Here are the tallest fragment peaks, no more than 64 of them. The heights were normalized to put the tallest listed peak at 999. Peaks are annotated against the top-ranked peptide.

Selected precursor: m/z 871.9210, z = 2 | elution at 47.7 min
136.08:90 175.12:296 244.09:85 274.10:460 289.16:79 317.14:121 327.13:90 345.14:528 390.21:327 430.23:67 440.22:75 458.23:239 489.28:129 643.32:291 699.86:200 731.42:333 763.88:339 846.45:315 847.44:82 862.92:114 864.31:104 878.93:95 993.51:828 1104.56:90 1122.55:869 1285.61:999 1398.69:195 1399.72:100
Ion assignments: 1285.61 y11, 1122.55 y10, 993.51 y9, 345.14 b4, 274.10 b3, 763.88 y14++, 731.42 y7, 390.21 y4, 846.45 y8, 175.12 y1, 643.32 y11++, 458.23 b5, 699.86 y12++, 1398.69 y12, 489.28 y5, 317.14 a4, 862.92 parent-H2O++, 1104.56 y10-H2O, 136.08 Imm-Y, 327.13 b4-H2O, 244.09 int. DGA, 289.16 y3, 440.22 b5-H2O, 430.23 a5
Candidates, best first:
* TDGALYEFDNKVTGGR, probability 99%
Molecular formula: C75H115N21O27
Precursor mass error: +0.2 ppm
Explained intensity: 95%
Cleavages seen: 12 of 15
Protein: Elongation factor G (fusA, A0A9R0NRC4)
Organism: Amycolatopsis mediterranei
Observed mass: 1741.827 Da

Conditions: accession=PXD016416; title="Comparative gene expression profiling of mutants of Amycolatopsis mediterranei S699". Sampled organism(s): Amycolatopsis mediterranei S699. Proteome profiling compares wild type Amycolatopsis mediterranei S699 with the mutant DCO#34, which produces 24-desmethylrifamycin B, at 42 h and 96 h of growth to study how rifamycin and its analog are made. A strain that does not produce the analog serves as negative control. Sample details: material: cells. Proteins were cut into peptides with trypsin. The measurements were made on Q Exactive.